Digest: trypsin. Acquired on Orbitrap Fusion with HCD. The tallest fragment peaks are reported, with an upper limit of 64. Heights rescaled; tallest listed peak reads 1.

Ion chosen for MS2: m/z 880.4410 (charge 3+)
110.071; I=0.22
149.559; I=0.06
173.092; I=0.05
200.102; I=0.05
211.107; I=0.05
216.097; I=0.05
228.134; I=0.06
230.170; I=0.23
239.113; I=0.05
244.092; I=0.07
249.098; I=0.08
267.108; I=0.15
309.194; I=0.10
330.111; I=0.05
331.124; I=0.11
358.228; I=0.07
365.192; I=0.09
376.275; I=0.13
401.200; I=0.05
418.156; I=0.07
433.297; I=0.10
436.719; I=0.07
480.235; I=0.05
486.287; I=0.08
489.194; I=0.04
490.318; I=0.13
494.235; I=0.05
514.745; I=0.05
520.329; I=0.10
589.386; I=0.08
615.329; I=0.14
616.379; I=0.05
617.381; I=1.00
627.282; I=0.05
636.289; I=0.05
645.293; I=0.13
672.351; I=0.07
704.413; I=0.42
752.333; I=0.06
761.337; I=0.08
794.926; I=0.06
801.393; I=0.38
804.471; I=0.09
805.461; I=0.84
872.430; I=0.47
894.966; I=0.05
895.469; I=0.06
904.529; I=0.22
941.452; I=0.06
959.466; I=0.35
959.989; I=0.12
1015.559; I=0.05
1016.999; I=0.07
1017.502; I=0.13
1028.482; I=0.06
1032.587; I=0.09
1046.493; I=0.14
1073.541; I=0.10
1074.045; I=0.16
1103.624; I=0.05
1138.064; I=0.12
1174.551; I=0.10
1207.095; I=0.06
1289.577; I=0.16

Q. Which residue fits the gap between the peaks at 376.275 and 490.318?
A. It works out to 114.043, which fits asparagine (N) (residue mass 114.043).

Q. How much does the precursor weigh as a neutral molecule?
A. 2638.301 Da, found by subtracting 1.00728 from the m/z and multiplying the difference by 3.

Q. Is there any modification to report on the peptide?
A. Yes, the peptide carries a TMT 6/10/11-plex tag on K21.

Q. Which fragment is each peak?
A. 376.275 y1 +K(tmt), 490.318 y2 +N, 589.386 y3 +V, 804.471 y5 +SQ, 794.926 y12^2+, 894.966 y14^2+ +AE, 1016.999 y16^2+ +DE, 1073.541 y17^2+ +L, 1138.064 y18^2+ +E, 228.134 b2 +VQ, 365.192 b3 +H, 494.235 b4 +E, 211.107 b2-NH3, 110.071 Imm-H, 230.170 intact tag, 895.469 y14^2+ isotope, 1017.502 y16^2+ isotope, 1074.045 y17^2+ isotope

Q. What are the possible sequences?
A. VQHELDEAEERADIAESQVNK(tmt)
Assignment confidence: secure